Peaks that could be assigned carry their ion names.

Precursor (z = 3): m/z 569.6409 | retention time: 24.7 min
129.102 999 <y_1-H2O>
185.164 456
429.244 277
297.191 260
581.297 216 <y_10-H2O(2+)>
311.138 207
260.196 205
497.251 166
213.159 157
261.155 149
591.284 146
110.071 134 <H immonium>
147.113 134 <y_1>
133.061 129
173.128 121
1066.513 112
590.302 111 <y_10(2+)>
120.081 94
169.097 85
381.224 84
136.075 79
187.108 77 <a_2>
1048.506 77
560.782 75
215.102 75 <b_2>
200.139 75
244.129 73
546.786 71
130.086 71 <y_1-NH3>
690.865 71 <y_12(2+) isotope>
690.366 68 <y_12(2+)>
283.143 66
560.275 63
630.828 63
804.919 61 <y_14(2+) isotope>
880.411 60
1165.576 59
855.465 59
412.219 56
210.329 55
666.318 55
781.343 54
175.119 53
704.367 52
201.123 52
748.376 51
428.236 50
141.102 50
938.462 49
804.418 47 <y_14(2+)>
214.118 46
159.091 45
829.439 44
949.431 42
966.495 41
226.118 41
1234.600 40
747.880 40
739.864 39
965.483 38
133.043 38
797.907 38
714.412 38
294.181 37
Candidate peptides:
  VDLSLVDKEHSHTVK (highly likely)
Mods: none | Molecular formula: C74H123N21O25 | Precursor error: +0.6 ppm | Share of listed intensity explained: 31% | Backbone bonds with an ion: 5 of 14 | Residues whose order the peaks leave open: S4-L5, V6-V14

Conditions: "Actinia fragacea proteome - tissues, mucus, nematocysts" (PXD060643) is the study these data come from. Species: Actinia fragacea. Sample details: material: nematocysts; extract: SDT buffer protein extract, trypsin digest. Cleavage enzyme: trypsin. Spectrometer: Q Exactive HF.